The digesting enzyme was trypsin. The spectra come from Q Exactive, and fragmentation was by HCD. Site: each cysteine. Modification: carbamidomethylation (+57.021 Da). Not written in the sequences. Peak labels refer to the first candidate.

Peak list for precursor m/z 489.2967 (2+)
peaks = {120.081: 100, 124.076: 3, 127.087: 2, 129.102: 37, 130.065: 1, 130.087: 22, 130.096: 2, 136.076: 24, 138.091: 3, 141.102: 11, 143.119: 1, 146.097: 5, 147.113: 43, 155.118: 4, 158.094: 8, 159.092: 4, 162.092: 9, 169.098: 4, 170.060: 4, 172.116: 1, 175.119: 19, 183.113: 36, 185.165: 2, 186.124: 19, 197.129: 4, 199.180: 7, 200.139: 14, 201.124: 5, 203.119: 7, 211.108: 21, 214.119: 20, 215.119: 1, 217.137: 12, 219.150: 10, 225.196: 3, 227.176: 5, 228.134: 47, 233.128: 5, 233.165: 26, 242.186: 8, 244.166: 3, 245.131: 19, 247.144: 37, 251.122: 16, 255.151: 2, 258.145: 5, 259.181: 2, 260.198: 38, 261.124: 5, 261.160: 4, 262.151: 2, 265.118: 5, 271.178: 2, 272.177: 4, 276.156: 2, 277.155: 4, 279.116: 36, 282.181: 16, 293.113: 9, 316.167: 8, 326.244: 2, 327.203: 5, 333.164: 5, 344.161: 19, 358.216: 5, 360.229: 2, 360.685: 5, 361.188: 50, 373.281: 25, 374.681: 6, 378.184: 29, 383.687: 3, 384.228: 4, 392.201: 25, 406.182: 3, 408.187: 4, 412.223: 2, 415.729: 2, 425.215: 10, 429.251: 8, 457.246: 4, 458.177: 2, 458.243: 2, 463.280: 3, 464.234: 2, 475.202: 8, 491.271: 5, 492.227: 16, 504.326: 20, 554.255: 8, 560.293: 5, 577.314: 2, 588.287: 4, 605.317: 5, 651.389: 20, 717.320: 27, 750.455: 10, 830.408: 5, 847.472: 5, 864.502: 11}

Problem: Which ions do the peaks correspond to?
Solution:
120.081  imm F
129.102  y1-H2O
130.087  y1-NH3
147.113  y1
200.139  a2
211.108  b2-NH3
228.134  b2
242.186  y2-H2O
260.198  y2
327.203  b3
358.216  int MLL
361.188  int NVF
373.281  y3
378.184  int VFM
392.201  int FML
457.246  b4-NH3
491.271  int VFML
492.227  int NVFM
504.326  y4
577.314  a5
588.287  b5-NH3
605.317  b5
651.389  y5
750.455  y6
847.472  y7-NH3
864.502  y7

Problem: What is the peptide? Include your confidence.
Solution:
1. INVFMLLK (prob. 99%)